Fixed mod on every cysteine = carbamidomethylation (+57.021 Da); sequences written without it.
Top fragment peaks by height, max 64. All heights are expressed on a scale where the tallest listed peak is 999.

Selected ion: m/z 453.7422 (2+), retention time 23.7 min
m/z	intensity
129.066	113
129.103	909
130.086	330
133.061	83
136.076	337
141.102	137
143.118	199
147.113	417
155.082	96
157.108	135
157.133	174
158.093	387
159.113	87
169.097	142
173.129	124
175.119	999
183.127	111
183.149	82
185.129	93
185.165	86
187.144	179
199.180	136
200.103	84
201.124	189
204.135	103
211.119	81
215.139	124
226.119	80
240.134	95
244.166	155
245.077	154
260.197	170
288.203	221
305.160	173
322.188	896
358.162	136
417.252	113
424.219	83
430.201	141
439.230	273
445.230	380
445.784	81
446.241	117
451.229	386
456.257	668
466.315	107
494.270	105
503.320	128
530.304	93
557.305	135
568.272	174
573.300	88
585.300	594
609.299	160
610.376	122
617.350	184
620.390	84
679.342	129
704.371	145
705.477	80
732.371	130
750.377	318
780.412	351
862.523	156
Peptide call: QAKQEFR - highly likely, 85% / other - less likely, 15%
Formula: C39H63N13O12; Backbone bonds with an ion: 4 of 6; Source protein: Bromodomain adjacent to zinc finger domain protein 1A (BAZ1A, Q9NRL2); Measured neutral mass: 905.470 Da
Explained peaks:
175.12 y1
322.19 y2
451.23 y3
200.10 b2
456.26 b4
585.30 b5
732.37 b6
157.11 y1-H2O
158.09 y1-NH3
305.16 y2-NH3
439.23 b4-NH3
568.27 b5-NH3
557.31 a5
704.37 a6
445.23 prec-NH3^2+

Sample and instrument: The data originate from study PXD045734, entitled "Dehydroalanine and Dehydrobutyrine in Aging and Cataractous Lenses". The sample analysed here came from Homo sapiens. Sample details: material: lens fiber cells; extract: urea-insoluble fraction. The sample was digested using trypsin. The fragmentation method was HCD, and the measurements were made on Q Exactive.